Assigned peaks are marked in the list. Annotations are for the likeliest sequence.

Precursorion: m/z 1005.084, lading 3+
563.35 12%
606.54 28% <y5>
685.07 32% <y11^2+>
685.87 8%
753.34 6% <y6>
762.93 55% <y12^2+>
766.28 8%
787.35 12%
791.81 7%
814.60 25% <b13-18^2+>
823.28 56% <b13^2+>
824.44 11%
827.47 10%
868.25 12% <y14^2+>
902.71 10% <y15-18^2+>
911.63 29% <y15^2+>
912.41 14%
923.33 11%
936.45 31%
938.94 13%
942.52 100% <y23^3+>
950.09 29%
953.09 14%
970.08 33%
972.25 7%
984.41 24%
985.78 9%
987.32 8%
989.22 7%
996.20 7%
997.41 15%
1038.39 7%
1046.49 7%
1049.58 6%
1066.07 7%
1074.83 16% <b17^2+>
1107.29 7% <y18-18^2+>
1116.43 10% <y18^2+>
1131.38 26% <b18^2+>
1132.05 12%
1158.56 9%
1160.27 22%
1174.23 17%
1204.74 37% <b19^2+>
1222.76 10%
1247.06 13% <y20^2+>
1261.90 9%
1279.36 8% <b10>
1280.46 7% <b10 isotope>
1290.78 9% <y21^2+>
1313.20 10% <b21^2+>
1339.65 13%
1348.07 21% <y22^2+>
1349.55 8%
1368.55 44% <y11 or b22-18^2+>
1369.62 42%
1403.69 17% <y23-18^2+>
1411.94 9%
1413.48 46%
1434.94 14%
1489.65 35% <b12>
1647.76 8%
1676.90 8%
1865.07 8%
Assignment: (ac)-M(ox)EDSM(ox)DM(ox)DM(ox)SPLRPQNYLFGC(cam)ELK (0.99)
Mods: acetylation on the N-terminus, oxidation on M1, oxidation on M5, oxidation on M7, oxidation on M9 and carbamidomethylation on C21
Formula: C124H193N31O46S5
Taxon: Homo sapiens
Neutral mass: 3012.230 Da

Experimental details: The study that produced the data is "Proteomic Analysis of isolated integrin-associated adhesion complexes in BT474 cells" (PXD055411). Sample from Homo sapiens. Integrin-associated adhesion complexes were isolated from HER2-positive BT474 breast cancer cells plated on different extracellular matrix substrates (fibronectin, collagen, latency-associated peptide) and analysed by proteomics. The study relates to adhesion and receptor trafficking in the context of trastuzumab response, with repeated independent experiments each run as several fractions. Experimental condition: strain: BT474; material: isolated integrin-associated adhesion complexes. Note that the instrument was LTQ FT. The fragment scans are low resolution (about ±0.5 m/z).